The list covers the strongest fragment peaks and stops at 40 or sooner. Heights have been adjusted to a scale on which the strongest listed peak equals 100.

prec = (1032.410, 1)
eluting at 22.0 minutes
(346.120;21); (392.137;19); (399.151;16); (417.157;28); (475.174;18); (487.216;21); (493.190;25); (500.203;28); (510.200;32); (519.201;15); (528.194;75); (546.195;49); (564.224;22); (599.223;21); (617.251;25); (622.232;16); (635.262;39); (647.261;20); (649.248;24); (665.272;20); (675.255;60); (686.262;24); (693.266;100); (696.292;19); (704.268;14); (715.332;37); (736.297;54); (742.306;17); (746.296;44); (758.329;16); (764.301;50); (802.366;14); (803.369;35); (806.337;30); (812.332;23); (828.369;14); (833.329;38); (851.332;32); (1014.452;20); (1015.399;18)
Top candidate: SFEEAEASY
Conf.: 0.98
PTMs: none
Molecular formula: C45H61N9O19
Monoisotopic mass: 1031.4084 Da
Bonds covered: 5 of 8
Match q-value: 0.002
Protein: Supervillin (SVIL, O95425)
Location: 968-976
Protein's organism: Homo sapiens
Stretches of unproven order: S1-E4
Annotation: 493.190: b4 | 564.224: b5 | 693.266: b6 | 764.301: b7 | 851.332: b8 | 475.174: b4-H2O | 675.255: b6-H2O | 746.296: b7-H2O | 833.329: b8-H2O | 665.272: a6 | 736.297: a7

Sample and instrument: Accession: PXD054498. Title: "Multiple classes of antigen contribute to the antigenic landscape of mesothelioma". The sample was taken from Homo sapiens. Conditions of this sample: material: pleural effusion cells; clinical group: epithelioid malignant pleural mesothelioma; extract: HLA class I peptides (W6/32 immunoprecipitation). Protease digestion: not performed. Tandem mass spectra were obtained on Bruker Daltonics timsTOF series.